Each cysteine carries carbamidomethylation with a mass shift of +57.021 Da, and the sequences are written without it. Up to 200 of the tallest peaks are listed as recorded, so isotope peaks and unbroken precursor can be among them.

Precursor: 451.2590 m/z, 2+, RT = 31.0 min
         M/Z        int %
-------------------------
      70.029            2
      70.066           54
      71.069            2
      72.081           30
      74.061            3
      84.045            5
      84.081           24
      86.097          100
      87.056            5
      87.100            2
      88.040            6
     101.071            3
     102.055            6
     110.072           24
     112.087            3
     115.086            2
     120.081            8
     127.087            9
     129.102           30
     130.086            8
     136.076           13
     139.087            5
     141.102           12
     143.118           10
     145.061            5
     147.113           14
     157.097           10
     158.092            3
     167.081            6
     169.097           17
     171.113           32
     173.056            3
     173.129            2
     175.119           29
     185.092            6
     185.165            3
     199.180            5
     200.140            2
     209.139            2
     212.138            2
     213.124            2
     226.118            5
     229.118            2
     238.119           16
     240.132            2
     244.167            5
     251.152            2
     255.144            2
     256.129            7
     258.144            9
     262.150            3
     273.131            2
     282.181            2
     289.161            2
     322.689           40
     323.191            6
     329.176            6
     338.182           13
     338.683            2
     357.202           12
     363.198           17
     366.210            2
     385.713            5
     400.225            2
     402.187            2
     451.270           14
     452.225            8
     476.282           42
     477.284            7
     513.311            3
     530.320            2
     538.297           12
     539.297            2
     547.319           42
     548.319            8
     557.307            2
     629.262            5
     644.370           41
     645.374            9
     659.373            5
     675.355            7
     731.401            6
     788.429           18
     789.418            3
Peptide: LGSPALTSR
Est. probability: 0.50
Not ruled out: IGSPALTSR (0.50)
I/L variants: identical fragment masses.
Neutral mass: 900.503 Da
Explained peaks (best match): immonium L/I at 86.097 | immonium P at 70.066 | y4 at 476.282 | y5 at 547.319 | y6 at 644.370 | y6(2+) at 322.689 | b2 at 171.113 | y1 at 175.119 | y8 at 788.429 | int. PA at 169.097 | y3 at 363.198 | int. SPA-H2O at 238.119 | y7-H2O(2+) at 357.202 | int. PA-CO at 141.102 | a2 at 143.118 | int. SP-CO at 157.097 | b3 at 258.144 | y6 isotope at 645.374 | y5 isotope at 548.319 | int. SPA at 256.129 | y4 isotope at 477.284 | y6(2+) isotope at 323.191 | y7 at 731.401 | int. SP-H2O at 167.081 | int. SP at 185.092 | y8-H2O(2+) at 385.713 | int. GS at 145.061 | immonium R-NH3 at 112.087 | immonium T at 74.061 | y1-NH3 at 158.092 | y2 at 262.150 | immonium L/I isotope at 87.100 | b3-H2O at 240.132 | y7(2+) at 366.210 | int. PAL at 282.181 | immonium P isotope at 71.069

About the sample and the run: Sample from Dreissena polymorpha. The digestion used trypsin. MS used: Q Exactive.